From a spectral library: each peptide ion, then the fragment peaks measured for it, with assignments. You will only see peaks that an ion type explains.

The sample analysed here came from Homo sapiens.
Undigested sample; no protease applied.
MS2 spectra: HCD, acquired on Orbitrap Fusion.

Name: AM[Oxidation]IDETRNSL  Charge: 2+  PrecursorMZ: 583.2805
(86.096 | 10) = immonium L/I
(112.087 | 3) = immonium R-NH3
(155.081 | 9) = b2-CH4SO
(219.080 | 40) = b2
(219.133 | 4) = y2
(245.078 | 4) = int DE
(332.164 | 9) = b3
(358.159 | 3) = int IDE
(472.252 | 3) = y4-NH3
(489.280 | 6) = y4
(515.762 | 5) = y9-CH4SO++
(517.731 | 14) = b9++
(547.761 | 4) = y9++
(551.280 | 17) = p-CH4SO++
(573.299 | 4) = y5-NH3
(574.274 | 10) = p-H2O++
(574.770 | 17) = p-NH3++
(590.326 | 25) = y5
(719.368 | 30) = y6
(816.386 | 8) = y7-H2O
(817.370 | 6) = y7-NH3
(833.379 | 5) = b7
(834.395 | 78) = y7
(929.468 | 5) = y8-H2O
(930.459 | 5) = y8-NH3
(947.479 | 100) = y8
Match confidence: almost certain, 99%

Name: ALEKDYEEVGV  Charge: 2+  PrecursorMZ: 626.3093
(102.055 | 11) = immonium E
(118.086 | 23) = y1
(136.076 | 9) = immonium Y
(157.097 | 19) = y2-H2O
(157.134 | 25) = a2
(175.108 | 85) = y2
(185.129 | 18) = b2
(240.134 | 9) = int EK-H2O
(244.130 | 4) = int KD
(251.103 | 6) = int DY-CO
(258.145 | 6) = int EK
(274.177 | 18) = y3
(279.098 | 4) = int DY
(293.113 | 4) = int YE
(314.172 | 4) = b3
(355.162 | 7) = int EKD-H2O
(373.172 | 5) = int EKD
(408.141 | 4) = int DYE
(489.726 | 10) = b8++
(532.262 | 3) = y5
(536.237 | 3) = int EKDY
(537.182 | 4) = int DYEE
(539.260 | 34) = b9++
(557.294 | 11) = b5
(567.771 | 38) = b10++
(617.305 | 15) = p-H2O++
(692.362 | 3) = a6
(720.357 | 13) = b6
(831.390 | 3) = b7-H2O
(849.400 | 21) = b7
(938.450 | 5) = y8
(960.431 | 9) = b8-H2O
(978.442 | 100) = b8
(1059.496 | 4) = b9-H2O
(1067.491 | 8) = y9
(1077.511 | 81) = b9
(1134.533 | 20) = b10
Match confidence: almost certain, 99%

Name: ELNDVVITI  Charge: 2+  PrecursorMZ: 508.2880
(84.044 | 4) = immonium E-H2O
(86.096 | 100) = immonium L/I
(87.055 | 4) = immonium N
(132.102 | 53) = y1
(215.103 | 3) = int DV
(215.139 | 30) = a2
(225.124 | 7) = b2-H2O
(230.077 | 12) = int ND
(233.150 | 89) = y2
(243.134 | 7) = b2
(314.208 | 4) = int VIT
(329.146 | 15) = int NDV
(339.167 | 10) = b3-H2O
(343.162 | 7) = int LND
(346.234 | 12) = y3
(428.216 | 6) = int NDVV
(445.303 | 5) = y4
(454.194 | 26) = b4-H2O
(472.204 | 11) = b4
(499.284 | 5) = p-H2O++
(543.279 | 6) = a5
(553.263 | 13) = b5-H2O
(571.273 | 18) = b5
(642.347 | 5) = a6
(652.331 | 10) = b6-H2O
(653.318 | 7) = b6-NH3
(670.342 | 31) = b6
(755.431 | 5) = y7-H2O
(765.415 | 6) = b7-H2O
(766.401 | 10) = b7-NH3
(783.426 | 32) = b7
(866.462 | 9) = b8-H2O
(884.472 | 18) = b8
Match confidence: almost certain, 99%

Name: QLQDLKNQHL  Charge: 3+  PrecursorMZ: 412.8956
(86.096 | 35) = immonium L/I
(101.071 | 14) = a1
(110.071 | 39) = immonium H
(132.102 | 4) = y1
(214.155 | 4) = a2
(224.140 | 13) = b2-H2O
(225.124 | 11) = b2-NH3
(242.150 | 5) = b2
(242.187 | 5) = int LK
(244.093 | 5) = int QD
(251.151 | 4) = y2-H2O
(269.161 | 17) = y2
(320.183 | 10) = y5++
(352.199 | 5) = b3-H2O
(353.182 | 10) = b3-NH3
(376.725 | 34) = y6++
(379.209 | 2) = y3-H2O
(380.168 | 4) = int NQH
(380.194 | 4) = y3-NH3
(406.892 | 100) = p-H2O+++
(434.238 | 22) = y7++
(467.225 | 30) = b4-H2O
(468.209 | 5) = b4-NH3
(485.237 | 4) = b4
(489.262 | 6) = y8-H2O++
(489.755 | 30) = y8-NH3++
(494.236 | 4) = y4-NH3
(498.268 | 14) = y8++
(508.264 | 2) = int KNQH
(511.263 | 15) = y4
(544.288 | 3) = b9-H2O++
(544.786 | 3) = b9-H2O++ 13C
(554.810 | 6) = y9++
(580.310 | 2) = b5-H2O
(639.357 | 11) = y5
Match confidence: almost certain, 99%

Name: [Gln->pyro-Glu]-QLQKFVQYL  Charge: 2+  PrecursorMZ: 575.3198
(84.044 | 14) = a1
(84.080 | 21) = immonium K-NH3
(86.096 | 39) = immonium L/I
(101.070 | 16) = immonium Q
(120.080 | 18) = immonium F
(132.101 | 32) = y1
(136.075 | 100) = immonium Y
(197.128 | 8) = a2
(225.123 | 7) = b2
(228.134 | 6) = int VQ
(295.165 | 61) = y2
(353.181 | 23) = b3
(375.203 | 5) = int FVQ
(405.213 | 10) = y3-H2O
(423.223 | 26) = y3
(428.239 | 7) = b7++
(481.276 | 7) = b4
(503.296 | 6) = int QKFV
(509.771 | 18) = b8++
(522.290 | 4) = y4
(566.312 | 7) = p-H2O++
(600.353 | 6) = a5
(610.333 | 17) = b5-H2O
(628.345 | 28) = b5
(699.419 | 6) = a6
(727.413 | 62) = b6
(797.456 | 9) = y6
(837.457 | 5) = b7-H2O
(838.447 | 10) = b7-NH3
(855.471 | 79) = b7
(1018.534 | 36) = b8
Match confidence: almost certain, 99%